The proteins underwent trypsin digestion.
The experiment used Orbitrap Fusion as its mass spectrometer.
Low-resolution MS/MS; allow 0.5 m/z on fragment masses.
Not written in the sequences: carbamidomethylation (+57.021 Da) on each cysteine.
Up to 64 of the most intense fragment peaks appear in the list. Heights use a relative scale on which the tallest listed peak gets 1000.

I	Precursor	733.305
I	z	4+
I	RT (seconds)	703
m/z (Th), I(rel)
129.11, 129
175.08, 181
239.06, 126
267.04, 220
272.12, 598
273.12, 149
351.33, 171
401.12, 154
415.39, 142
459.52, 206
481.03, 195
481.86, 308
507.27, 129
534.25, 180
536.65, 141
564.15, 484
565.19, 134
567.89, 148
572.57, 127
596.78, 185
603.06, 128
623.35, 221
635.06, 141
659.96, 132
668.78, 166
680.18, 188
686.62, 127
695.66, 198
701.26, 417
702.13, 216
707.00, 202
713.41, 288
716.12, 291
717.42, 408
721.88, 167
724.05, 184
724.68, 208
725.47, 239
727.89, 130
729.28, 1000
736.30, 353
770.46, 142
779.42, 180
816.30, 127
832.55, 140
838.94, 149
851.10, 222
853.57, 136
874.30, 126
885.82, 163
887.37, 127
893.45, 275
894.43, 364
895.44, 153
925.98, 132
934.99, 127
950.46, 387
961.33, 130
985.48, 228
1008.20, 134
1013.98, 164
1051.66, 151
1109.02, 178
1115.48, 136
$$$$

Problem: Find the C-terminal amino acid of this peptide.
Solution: That is arginine (R).

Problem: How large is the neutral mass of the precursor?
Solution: Neutral mass = 4 × (m/z − 1.00728) = 2929.191 Da.

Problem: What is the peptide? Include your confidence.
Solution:
1) HEM[Oxidation]SSQNSNLSNNHDEEPYHYEPR (99%)

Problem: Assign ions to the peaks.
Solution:
- y(1), 175.08
- y(2), 272.12
- y(3), 401.12
- y(4), 564.15
- y(5), 701.26
- y(5)^2, 351.33
- y(7), 961.33
- y(11)^2, 736.30
- y(15)^2, 950.46
- b(2), 267.04
- b(6), 716.12
- b(17)^2, 985.48
- b(19)^2, 1115.48
- a(2), 239.06
- y(4) 13C, 565.19
- y(5) 13C, 702.13

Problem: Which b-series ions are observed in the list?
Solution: b2, b6, b17 and b19.